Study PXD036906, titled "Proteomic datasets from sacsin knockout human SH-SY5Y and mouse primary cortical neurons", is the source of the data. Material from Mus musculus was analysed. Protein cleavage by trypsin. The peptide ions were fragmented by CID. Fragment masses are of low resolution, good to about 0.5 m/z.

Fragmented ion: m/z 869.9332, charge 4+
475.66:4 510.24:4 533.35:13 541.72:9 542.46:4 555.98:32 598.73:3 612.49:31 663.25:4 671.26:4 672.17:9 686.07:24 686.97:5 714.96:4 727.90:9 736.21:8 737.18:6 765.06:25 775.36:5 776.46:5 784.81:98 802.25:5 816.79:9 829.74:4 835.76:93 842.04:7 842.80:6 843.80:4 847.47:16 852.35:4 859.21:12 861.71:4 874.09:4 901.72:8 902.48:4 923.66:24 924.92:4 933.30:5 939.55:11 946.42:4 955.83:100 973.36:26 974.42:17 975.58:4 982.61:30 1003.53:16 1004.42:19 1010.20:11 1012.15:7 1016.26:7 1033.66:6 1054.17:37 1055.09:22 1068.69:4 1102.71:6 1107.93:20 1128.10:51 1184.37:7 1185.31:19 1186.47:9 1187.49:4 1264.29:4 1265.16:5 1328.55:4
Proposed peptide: (tmt)-REC(cam)FGAC(cam)LFTC(cam)YDLLRPDVVLETAWR [99%]
Mods: a TMT 6/10/11-plex tag on the N-terminus, carbamidomethylation on C3, carbamidomethylation on C7 and carbamidomethylation on C11 | Calculated monoisotopic mass: 3475.7042 Da | Precursor error: -0.1 ppm | Bond coverage: 13 of 25 | Measured neutral mass: 3475.704 Da | Residues whose order the peaks leave open: R1-A6, P17-D18, V19-E22, T23-R26
Interpreted peaks: 533.35 (y4), 973.36 (y8), 1185.31 (y10), 671.26 (y11++), 727.90 (y12++), 784.81 (y13++), 842.04 (y14++), 923.66 (y15++), 1003.53 (y16++), 1054.17 (y17++), 1264.29 (y20++), 475.66 (b6++), 555.98 (b7++), 612.49 (b8++), 686.07 (b9++), 736.21 (b10++), 816.79 (b11++), 955.83 (b13++), 835.76 (b18+++), 974.42 (y8 iso1), 1186.47 (y10 iso1)